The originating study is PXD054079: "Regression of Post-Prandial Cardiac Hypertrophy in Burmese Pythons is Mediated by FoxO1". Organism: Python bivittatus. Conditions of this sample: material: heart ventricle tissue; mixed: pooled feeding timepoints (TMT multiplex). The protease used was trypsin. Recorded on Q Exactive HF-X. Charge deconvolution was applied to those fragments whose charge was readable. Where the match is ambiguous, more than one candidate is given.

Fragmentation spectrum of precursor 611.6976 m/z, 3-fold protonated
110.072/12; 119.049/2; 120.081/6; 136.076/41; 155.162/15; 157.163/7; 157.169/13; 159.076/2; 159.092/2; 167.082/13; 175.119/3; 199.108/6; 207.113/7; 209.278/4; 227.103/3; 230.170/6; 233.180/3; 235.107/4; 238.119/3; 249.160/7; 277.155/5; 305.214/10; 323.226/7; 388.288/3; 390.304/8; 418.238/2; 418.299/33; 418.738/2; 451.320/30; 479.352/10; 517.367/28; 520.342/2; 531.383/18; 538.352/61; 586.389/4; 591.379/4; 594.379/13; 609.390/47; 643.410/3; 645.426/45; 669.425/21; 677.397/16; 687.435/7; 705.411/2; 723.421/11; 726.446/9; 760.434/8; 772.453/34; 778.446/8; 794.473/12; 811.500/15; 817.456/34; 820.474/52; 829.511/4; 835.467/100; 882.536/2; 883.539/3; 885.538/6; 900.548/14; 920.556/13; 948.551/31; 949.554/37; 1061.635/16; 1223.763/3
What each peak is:
y1: 451.320
y2: 538.352
y3: 609.390
y4: 772.453
y5: 885.538
b1: 418.299
b2: 517.367
b3: 677.397
b4: 778.446
b5: 835.467
b6: 948.551
b7: 1061.635
y2-H2O: 520.342
y3-H2O: 591.379
b4-H2O: 760.434
b5-H2O: 817.456
a1: 390.304
a6: 920.556
internal TG: 159.076
internal YA-CO: 207.113
internal YA: 235.107
internal LY-CO: 249.160
internal LY: 277.155
imm Y: 136.076
intact tag: 305.214
b6 M+1: 949.554
Proposed sequence: [TMTpro]-LVC[Carbamidomethyl]TGLLYASK[TMTpro] (0.99)
Modified residues: a TMTpro tag on the N-terminus, carbamidomethylation on C3 and a TMTpro tag on K11
Calculated mass: 1832.0727 Da
Share of listed intensity explained: 62%
Backbone bonds with an ion: 10 of 10
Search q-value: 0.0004
Protein's organism: Python bivittatus
Order not fixed by the main ion series: none